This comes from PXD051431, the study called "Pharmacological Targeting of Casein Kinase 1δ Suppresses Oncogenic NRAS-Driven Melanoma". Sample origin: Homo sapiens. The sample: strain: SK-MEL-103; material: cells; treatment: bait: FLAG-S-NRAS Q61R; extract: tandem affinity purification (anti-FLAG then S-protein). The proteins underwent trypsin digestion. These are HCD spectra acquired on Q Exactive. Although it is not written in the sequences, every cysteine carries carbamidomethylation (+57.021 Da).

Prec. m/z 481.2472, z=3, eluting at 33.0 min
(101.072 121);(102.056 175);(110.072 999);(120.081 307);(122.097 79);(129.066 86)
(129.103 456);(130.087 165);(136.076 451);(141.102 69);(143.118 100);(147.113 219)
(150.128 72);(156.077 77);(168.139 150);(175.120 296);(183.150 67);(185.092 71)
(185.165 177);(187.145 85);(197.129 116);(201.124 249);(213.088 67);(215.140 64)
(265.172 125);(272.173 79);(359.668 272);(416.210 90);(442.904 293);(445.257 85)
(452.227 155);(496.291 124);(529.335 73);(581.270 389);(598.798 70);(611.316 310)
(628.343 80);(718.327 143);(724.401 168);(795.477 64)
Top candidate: DIRPEIHENYR
Confidence in the match: high, 99%
Other contenders: none
Modifications: none
Elemental formula: C62H96N20O20
Calculated monoisotopic mass: 1440.7110 Da
Precursor mass error: +6.1 ppm
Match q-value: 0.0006
From protein: V-type proton ATPase subunit G 1 (ATP6V1G1, O75348)
Species: Homo sapiens
Termini: one end was not made by the enzyme
Peak assignments: 110.07 imm(H) | 136.08 imm(Y) | 581.27 y4 | 611.32 b5 | 175.12 y1 | 442.90 y10^3 | 359.67 y5^2 | 201.12 a2 | 102.06 imm(E) | 724.40 b6 | 452.23 y3 | 718.33 y5 | 496.29 int(IRPE) | 416.21 y6^2 | 598.80 y9-NH3^2